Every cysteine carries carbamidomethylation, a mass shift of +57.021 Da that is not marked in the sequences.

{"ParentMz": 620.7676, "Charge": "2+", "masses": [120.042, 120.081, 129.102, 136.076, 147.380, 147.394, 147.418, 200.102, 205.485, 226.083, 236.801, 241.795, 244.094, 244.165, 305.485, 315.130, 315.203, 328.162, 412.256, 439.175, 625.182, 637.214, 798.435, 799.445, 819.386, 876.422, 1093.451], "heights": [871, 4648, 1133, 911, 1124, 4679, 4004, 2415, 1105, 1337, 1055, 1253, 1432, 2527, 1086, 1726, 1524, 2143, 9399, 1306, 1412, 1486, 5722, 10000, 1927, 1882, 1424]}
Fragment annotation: y3 315.203 | y4 412.256 | y7 819.386 | y8 876.422 | y10 1093.451 | y1-H2O 129.102 | Imm-F 120.081 | Imm-Y 136.076
Putative peptide: FGCGDYEPPAK
Certainty: 99%
Modifications: only the fixed ones
Chemical formula: C55H77N13O18S
Theoretical neutral mass: 1239.5230 Da
Explained intensity: 33%
Backbone bonds with an ion: 5 of 10

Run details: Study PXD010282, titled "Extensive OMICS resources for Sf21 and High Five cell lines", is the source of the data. Species in the dataset: Spodoptera frugiperda and Trichoplusia ni. Recorded for this sample: strain: High Five; material: cells; extract: tryptic peptides, high pH reversed-phase prefractionated; method: MaxQuant Andromeda peak list, HCD FTMS. The digest was prepared with trypsin. Fragments with a clear isotope pattern were recalculated as singly charged ions.